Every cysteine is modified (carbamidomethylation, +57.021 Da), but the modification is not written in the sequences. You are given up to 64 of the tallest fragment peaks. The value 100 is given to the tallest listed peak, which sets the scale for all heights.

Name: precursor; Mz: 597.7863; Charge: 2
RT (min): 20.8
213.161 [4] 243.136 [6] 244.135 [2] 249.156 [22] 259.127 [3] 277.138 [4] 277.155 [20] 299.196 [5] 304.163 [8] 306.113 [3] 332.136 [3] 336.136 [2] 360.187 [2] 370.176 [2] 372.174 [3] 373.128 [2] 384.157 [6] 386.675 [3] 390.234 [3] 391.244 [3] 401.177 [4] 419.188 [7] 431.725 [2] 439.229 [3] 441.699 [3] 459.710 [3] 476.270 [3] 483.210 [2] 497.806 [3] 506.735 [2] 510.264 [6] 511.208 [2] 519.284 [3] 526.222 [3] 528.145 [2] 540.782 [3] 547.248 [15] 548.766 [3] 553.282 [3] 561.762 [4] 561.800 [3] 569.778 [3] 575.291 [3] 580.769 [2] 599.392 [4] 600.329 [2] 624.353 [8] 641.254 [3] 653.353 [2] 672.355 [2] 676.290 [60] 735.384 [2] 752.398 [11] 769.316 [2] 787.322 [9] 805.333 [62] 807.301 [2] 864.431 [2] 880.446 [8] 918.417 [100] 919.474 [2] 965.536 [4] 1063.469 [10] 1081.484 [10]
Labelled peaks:
y2 +ER 304.163
y3 +D 419.188
y4 +Q 547.248
y5 +E 676.290
y6 +E 805.333
y7 +L 918.417
y7++ 459.710
y8 +Y 1081.484
b2 +LY 277.155
b3 +L 390.234
b4 +E 519.284
y3-H2O 401.177
y6-H2O 787.322
y8-H2O 1063.469
a2 249.156
internal LE 243.136
internal LEE 372.174
Leading candidate: LYLEEQDER
Probability correct: 99%
Runners-up: none
Modifications: none | Chemical formula: C51H79N13O20 | Mass error: +1.4 ppm | Explained intensity: 69% | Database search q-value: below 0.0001 | Source protein: Alanine--tRNA ligase (alaS, Q57CU0) | Protein positions: 715-723 | Precursor neutral mass: 1193.558 Da | Stretches of unproven order: E8-R9

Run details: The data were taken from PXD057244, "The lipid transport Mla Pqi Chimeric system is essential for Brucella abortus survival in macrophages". The analysed material came from Brucella abortus. Sample conditions: material: cell lysate; extract: Strep-tag affinity pull-down of MpcA (MagStrep XT beads). Proteins were subjected to digestion with trypsin. Measured on timsTOF Pro.